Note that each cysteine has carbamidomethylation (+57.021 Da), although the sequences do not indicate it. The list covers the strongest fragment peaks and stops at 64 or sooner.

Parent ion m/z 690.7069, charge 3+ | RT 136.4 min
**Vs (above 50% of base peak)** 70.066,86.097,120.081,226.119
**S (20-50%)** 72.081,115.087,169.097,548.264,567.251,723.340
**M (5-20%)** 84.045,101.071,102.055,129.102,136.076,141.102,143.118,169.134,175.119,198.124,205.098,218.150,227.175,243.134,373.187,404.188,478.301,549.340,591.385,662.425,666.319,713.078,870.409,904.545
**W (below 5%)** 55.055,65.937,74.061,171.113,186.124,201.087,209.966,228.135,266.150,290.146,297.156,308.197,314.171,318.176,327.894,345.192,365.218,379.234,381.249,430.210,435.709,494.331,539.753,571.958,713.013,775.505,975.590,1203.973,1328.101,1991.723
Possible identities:
  APPLGLLLEAPQFGVYNDR	99%
Bond coverage: 15 of 18 | Protein: tRNA pseudouridine(38-40) synthase (CNAG_06353, J9VYS1) | Neutral mass: 2069.099 Da
Identified fragments: 175.119 (y1+ +R); 290.146 (y2+ +D); 404.188 (y3+ +N); 567.251 (y4+ +Y); 666.319 (y5+ +V); 723.340 (y6+ +G); 870.409 (y7+ +F); 435.709 (y7++); 548.264 (y9++ +PQ); 169.097 (b2+ +AP); 266.150 (b3+ +P); 379.234 (b4+ +L); 549.340 (b6+ +GL); 662.425 (b7+ +L); 775.505 (b8+ +L); 904.545 (b9+ +E); 975.590 (b10+ +A); 539.753 (y9-NH3++); 141.102 (a2+); 143.118 (internal-LG-CO); 171.113 (internal-LG); 198.124 (internal-PQ-CO); 201.087 (internal-EA); 205.098 (internal-FG); 226.119 (internal-PQ); 227.175 (internal-LL); 243.134 (internal-LE); 297.156 (internal-APQ); 308.197 (internal-PPL); 314.171 (internal-LEA); 365.218 (internal-PPLG); 373.187 (internal-PQF); 381.249 (internal-PLGL); 430.210 (internal-PQFG); 478.301 (internal-PPLGL); 494.331 (internal-PLGLL); 591.385 (internal-PPLGLL); 70.066 (immonium P); 72.081 (immonium V); 84.045 (immonium E-H2O); 86.097 (immonium L/I); 101.071 (immonium Q); 102.055 (immonium E); 120.081 (immonium F); 136.076 (immonium Y)

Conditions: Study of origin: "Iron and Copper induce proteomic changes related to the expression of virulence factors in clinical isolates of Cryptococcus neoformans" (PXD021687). The sample was prepared from Cryptococcus neoformans VNI. Conditions of this sample: strain: clinical isolate 2807 (VNI); material: cytoplasmic protein extract of yeast cells; medium: minimal medium. The peptides result from digestion with trypsin. Instrument used: Q Exactive HF.